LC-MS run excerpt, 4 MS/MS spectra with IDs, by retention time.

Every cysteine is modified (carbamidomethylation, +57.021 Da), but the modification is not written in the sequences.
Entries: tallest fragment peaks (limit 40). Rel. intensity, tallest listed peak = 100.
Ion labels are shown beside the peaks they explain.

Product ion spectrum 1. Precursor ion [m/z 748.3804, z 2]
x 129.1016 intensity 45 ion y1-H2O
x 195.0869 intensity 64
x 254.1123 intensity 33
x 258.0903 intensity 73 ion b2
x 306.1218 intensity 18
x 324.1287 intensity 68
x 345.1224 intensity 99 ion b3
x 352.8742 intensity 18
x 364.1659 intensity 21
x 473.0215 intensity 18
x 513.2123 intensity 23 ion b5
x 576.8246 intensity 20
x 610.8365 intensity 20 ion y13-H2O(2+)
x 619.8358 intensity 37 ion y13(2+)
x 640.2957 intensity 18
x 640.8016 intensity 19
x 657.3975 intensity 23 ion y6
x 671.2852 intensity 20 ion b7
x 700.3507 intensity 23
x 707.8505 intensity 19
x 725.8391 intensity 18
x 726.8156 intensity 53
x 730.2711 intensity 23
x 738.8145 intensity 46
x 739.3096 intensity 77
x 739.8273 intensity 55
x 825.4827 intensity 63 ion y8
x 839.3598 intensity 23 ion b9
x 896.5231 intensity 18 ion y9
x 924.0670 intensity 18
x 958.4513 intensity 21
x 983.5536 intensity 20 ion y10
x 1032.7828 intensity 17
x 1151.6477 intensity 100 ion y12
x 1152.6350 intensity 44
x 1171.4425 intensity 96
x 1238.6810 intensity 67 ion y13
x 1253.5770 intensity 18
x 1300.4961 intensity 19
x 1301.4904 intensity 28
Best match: PCSPASAPAPTSPKK (probable, 90%)
Error: -2.5 ppm | Explained intensity: 42% | Backbone bonds with an ion: 6 of 14 | Neutral mass: 1494.746 Da

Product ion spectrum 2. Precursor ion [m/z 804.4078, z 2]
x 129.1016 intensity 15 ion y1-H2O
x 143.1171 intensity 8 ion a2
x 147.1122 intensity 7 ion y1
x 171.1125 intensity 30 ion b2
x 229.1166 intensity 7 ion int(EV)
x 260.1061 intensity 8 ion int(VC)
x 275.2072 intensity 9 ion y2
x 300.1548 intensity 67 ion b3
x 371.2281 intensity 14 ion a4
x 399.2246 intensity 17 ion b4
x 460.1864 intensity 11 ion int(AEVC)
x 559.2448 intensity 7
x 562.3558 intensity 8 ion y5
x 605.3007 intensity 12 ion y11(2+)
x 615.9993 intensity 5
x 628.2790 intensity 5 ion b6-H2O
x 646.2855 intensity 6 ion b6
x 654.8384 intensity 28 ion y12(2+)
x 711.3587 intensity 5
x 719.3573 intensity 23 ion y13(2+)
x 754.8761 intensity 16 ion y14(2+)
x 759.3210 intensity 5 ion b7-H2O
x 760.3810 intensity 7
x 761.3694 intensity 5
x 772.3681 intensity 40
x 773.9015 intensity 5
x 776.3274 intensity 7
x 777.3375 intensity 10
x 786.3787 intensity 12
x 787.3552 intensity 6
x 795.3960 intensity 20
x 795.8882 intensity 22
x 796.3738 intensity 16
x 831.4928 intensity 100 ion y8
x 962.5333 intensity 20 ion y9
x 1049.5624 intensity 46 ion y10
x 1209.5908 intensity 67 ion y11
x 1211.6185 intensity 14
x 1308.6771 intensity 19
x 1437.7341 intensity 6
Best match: VAEVCSMPTASTVKK (secure, 99%)
Error: -3.0 ppm | Explained intensity: 72% | Backbone bonds with an ion: 10 of 14 | Neutral mass: 1606.801 Da

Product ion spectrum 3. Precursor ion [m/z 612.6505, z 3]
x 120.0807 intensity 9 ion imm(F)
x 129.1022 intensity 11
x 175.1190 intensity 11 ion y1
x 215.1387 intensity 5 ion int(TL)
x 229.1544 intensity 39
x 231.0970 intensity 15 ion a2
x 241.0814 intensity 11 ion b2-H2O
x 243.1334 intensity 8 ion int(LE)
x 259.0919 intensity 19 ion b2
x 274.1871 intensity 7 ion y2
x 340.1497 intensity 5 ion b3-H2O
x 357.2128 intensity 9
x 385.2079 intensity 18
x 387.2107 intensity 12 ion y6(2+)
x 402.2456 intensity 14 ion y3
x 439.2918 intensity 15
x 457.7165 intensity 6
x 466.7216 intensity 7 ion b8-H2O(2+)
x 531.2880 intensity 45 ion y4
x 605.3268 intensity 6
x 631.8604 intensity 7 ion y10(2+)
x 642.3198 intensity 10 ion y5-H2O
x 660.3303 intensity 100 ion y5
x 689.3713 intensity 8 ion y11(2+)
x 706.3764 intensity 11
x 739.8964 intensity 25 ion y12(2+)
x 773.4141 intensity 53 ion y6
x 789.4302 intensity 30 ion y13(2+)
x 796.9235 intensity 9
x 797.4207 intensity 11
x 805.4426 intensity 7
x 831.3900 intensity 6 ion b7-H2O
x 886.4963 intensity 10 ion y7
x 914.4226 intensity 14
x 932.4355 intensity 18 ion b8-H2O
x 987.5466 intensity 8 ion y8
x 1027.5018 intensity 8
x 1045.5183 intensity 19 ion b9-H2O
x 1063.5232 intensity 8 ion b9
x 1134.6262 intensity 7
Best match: EEVTDKFTLLEEQVR (secure, 99%)
Error: -0.9 ppm | Explained intensity: 73% | Backbone bonds with an ion: 12 of 14 | Neutral mass: 1834.930 Da

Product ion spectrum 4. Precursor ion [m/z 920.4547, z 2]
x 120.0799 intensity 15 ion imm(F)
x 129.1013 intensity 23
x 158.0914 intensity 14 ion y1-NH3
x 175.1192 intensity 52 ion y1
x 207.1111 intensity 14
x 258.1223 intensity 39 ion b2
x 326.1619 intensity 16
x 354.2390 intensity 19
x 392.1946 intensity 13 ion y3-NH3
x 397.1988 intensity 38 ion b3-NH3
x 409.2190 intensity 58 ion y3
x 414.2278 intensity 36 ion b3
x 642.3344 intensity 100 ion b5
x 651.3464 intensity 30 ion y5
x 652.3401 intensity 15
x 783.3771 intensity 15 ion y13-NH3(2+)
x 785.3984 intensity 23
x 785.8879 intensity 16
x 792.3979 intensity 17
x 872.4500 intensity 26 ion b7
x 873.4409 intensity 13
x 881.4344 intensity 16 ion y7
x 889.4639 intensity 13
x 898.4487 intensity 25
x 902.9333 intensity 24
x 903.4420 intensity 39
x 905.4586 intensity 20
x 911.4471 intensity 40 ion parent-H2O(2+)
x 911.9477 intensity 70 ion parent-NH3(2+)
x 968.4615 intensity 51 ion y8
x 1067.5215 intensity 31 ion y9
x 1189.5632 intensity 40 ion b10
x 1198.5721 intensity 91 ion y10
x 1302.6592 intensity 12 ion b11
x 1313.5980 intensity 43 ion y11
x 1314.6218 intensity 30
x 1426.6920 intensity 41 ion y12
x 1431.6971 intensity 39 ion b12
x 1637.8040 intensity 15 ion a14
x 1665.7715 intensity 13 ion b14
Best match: AWRIDMVSTELESFR (secure, 99%)
Error: -2.0 ppm | Explained intensity: 75% | Backbone bonds with an ion: 11 of 14 | Neutral mass: 1838.895 Da

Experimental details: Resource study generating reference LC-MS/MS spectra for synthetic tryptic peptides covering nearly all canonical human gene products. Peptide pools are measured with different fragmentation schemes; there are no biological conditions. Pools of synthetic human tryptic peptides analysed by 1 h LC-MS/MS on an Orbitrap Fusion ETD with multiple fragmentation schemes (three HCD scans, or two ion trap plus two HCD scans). Conditions of this sample: run type: standard. Fragmentation was done with HCD. Material: synthetic peptides.